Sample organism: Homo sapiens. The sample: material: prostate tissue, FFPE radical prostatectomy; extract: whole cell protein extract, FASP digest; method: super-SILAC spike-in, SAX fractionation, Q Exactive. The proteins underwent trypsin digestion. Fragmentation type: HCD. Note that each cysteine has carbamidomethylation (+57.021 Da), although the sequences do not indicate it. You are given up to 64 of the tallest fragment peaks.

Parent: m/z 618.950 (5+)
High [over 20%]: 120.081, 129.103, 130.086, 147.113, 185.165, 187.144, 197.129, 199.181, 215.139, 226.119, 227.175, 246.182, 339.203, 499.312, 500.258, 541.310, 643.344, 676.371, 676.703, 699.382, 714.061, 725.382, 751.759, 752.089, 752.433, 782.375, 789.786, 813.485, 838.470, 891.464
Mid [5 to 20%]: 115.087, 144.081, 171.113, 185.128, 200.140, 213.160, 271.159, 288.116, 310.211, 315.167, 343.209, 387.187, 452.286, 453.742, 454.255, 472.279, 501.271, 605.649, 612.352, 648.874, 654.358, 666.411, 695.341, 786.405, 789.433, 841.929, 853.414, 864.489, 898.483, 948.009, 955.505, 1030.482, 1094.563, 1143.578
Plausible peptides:
#1 ITEGVPQLLIVLTADRSGDDVRNPSVVVK (90%)
Molecular formula: C135H232N38O44
Bonds covered: 11 of 28
Organism: Homo sapiens
Fragment matches:
y1	147.113
y2	246.182
y9++	499.312
y17+++	605.649
y18+++	643.344
y19+++	676.371
y20+++	714.061
y21+++	751.759
y24+++	864.489
b2	215.139
b7	725.382
b8	838.470
y1-H2O	129.103
y1-NH3	130.086
y18-H2O++	955.505
b2-H2O	197.129
a2	187.144
int PQL	339.203
int TEGV	387.187
int PQLL	452.286
y19+++ isotope	676.703
y21+++ isotope	752.089